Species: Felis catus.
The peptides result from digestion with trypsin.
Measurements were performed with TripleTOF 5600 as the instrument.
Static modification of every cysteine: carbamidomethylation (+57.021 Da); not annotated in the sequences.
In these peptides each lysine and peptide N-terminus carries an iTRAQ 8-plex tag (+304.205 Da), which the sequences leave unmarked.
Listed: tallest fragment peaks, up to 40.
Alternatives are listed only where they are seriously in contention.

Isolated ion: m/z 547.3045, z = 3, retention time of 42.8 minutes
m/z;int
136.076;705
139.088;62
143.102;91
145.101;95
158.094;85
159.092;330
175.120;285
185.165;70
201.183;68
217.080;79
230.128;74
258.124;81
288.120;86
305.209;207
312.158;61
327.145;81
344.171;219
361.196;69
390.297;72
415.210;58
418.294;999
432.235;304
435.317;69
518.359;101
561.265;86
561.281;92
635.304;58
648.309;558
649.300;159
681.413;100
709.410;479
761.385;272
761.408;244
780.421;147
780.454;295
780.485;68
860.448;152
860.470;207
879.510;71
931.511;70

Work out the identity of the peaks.
y(1) +R at 175.120, y(2) +W at 361.196, y(3) +A at 432.235, y(4) +E at 561.281, y(5) +S at 648.309, y(6) +I at 761.385, y(7) +V at 860.470, y(8) +A at 931.511, b(1) +L at 418.294, b(3) +QY at 709.410, b(4) +A at 780.454, b(5) +V at 879.510, y(1)-NH3 at 158.094, y(2)-NH3 at 344.171, y(3)-NH3 at 415.210, a(1) at 390.297, a(2) at 518.359, a(3) at 681.413, internal SE at 217.080, internal AW-CO at 230.128, internal AW at 258.124, internal SEA at 288.120, immonium Y at 136.076, immonium W at 159.092

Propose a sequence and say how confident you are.
LQYAVISEAWR
Estimated confidence: 0.99
Next best: none found

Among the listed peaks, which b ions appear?
b1, b3, b4 and b5.